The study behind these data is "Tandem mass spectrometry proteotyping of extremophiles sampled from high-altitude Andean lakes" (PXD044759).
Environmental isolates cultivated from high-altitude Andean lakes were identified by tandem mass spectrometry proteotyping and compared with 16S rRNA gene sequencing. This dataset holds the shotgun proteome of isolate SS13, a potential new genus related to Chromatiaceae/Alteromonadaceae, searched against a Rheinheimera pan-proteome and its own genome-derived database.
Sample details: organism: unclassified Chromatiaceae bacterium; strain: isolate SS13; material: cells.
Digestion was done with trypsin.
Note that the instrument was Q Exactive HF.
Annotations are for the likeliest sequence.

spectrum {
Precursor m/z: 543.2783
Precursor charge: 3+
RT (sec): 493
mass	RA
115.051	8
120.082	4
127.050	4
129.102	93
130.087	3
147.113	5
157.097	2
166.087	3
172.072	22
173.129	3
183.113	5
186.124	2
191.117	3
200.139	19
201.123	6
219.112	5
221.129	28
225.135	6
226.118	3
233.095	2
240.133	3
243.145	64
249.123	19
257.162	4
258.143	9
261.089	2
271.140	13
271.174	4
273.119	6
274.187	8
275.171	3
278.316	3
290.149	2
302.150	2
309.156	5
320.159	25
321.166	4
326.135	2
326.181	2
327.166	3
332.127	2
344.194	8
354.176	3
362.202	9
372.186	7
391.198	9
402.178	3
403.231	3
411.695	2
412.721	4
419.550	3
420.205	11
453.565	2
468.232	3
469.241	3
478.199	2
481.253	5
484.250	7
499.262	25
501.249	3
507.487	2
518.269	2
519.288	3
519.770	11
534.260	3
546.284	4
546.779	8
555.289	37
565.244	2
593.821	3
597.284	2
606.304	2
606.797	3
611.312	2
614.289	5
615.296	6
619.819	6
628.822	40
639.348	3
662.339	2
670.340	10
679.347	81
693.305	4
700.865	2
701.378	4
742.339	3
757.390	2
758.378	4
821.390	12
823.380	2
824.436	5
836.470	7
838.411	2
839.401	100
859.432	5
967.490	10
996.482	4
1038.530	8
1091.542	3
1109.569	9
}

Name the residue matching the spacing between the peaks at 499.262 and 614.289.
Subtraction gives 115.027, which matches the residue mass of aspartate (D) (115.027).

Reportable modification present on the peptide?
None.

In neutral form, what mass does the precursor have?
First m/z − 1.00728, then × 3: 1626.813 Da.

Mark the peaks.
b2	115.05
F immonium	120.08
y1-H2O	129.10
y1-NH3	130.09
y1	147.11
int(GV)	157.10
b3	172.07
int(VT-CO)	173.13
int(VT-H2O)	183.11
int(FA-CO)	191.12
int(AK)	200.14
int(VT)	201.12
int(FA)	219.11
int(TF-CO)	221.13
int(PQ)	226.12
a4	243.15
int(TF)	249.12
y2-H2O	257.16
y2-NH3	258.14
b4	271.14
int(AAK)	271.17
y2	275.17
int(FAA)	290.15
int(TFA-H2O)	302.15
int(TFA)	320.16
y3-H2O	344.19
b5-H2O	354.18
y3	362.20
b5	372.19
int(TFAA)	391.20
y7-NH3^2+	411.70
y7^2+	420.21
int(KPQD)	469.24
y4-H2O	481.25
y8^2+	484.25
y4	499.26
b6-H2O	501.25
y9^2+	519.77
y10-H2O^2+	546.28
y10-NH3^2+	546.78
y10^2+	555.29
y5	614.29
y11-H2O^2+	619.82
y11^2+	628.82
y12-H2O^2+	670.34
y12^2+	679.35
y14^2+	757.39
y7-H2O	821.39
y7	839.40
y8	967.49
y9	1038.53
y10	1109.57

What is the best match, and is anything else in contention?
GGGVTFAAKPQDHSQK
How sure: 0.99

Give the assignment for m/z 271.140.
m/z 271.140 is assigned as b4, that is, the first 4 residues (GGGV), charge 1+.

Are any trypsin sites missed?
Missed sites: 0.

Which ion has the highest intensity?
m/z: 839.401 | Ion: y7 | Description: the last 7 residues (PQDHSQK), charge 1+

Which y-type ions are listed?
y1, y2, y3, y4, y5, y7, y8, y9, y10, y11, y12 and y14.